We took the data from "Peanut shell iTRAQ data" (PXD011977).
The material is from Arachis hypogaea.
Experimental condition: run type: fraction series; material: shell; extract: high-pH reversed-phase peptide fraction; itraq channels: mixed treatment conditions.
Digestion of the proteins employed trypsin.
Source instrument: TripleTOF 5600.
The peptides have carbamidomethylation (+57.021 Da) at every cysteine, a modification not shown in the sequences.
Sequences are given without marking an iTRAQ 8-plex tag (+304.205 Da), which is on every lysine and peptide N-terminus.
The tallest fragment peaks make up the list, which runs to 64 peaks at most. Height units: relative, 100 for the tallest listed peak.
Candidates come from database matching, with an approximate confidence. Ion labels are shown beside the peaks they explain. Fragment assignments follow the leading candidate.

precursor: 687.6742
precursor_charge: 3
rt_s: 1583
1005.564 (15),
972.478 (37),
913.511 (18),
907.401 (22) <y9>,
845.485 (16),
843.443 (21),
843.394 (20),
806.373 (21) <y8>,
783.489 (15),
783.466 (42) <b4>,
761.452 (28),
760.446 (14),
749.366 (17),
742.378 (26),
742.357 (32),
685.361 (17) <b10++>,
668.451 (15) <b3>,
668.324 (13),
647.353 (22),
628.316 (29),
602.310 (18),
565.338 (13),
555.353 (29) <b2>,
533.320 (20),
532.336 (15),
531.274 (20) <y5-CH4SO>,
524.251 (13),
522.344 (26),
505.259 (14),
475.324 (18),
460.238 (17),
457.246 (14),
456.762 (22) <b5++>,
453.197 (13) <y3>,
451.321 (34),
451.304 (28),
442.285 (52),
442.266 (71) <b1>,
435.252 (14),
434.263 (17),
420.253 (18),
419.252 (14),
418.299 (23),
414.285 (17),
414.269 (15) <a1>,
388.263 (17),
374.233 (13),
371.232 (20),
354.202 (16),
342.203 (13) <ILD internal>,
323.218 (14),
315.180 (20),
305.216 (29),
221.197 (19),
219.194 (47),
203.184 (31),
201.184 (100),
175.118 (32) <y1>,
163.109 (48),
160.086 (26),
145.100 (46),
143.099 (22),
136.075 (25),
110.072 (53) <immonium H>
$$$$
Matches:
#1 HILDEIETGGPAAM(ox)MR [tentative]
#2 HILDEIETGGPAAMM(ox)R [tentative]
Species: Arachis hypogaea | Observed mass: 2060.001 Da